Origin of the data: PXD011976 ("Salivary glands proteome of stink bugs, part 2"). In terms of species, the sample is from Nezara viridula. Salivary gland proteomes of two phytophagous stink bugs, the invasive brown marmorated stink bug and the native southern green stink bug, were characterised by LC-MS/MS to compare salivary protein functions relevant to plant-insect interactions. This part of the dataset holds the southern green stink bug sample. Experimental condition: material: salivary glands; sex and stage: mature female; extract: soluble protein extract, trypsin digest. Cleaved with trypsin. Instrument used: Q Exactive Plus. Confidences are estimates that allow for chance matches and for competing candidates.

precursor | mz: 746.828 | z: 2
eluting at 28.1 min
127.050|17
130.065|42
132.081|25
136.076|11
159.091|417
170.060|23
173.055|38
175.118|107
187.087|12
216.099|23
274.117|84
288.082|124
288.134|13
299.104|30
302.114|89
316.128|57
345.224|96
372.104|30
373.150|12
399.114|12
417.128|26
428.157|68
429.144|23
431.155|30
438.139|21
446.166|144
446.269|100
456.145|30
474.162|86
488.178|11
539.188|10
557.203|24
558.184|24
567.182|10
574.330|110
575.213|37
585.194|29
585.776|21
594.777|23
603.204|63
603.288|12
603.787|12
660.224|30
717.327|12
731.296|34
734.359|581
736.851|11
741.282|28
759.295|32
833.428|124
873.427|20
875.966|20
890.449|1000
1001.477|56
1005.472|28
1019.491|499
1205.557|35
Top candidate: GDDWEGVC[+57.0215]QTGIR
Posterior probability: 99%
Not ruled out: none
PTMs: carbamidomethylation on C8
Chemical formula: C61H93N19O23S
Intensity explained: 87%
Cleavages seen: 10 of 12
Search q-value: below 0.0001
Precursor neutral mass: 1491.641 Da
Order taken from the database: G1-D2, G11-I12
What each peak is: 175.118 y1, 345.224 y3, 446.269 y4, 574.330 y5, 734.359 y6, 833.428 y7, 890.449 y8, 1019.491 y9, 603.288 y10++, 173.055 b2, 288.082 b3, 474.162 b4, 603.204 b5, 660.224 b6, 759.295 b7, 717.327 y6-NH3, 873.427 y8-NH3, 1001.477 y9-H2O, 594.777 y10-NH3++, 585.194 b5-H2O, 741.282 b7-H2O, 446.166 a4, 731.296 a7, 274.117 internal DW-CO, 288.134 internal WE-CO, 302.114 internal DW, 316.128 internal WE, 373.150 internal WEG, 431.155 internal DWE, 488.178 internal DWEG, 159.091 imm W, 603.787 y10++ M+1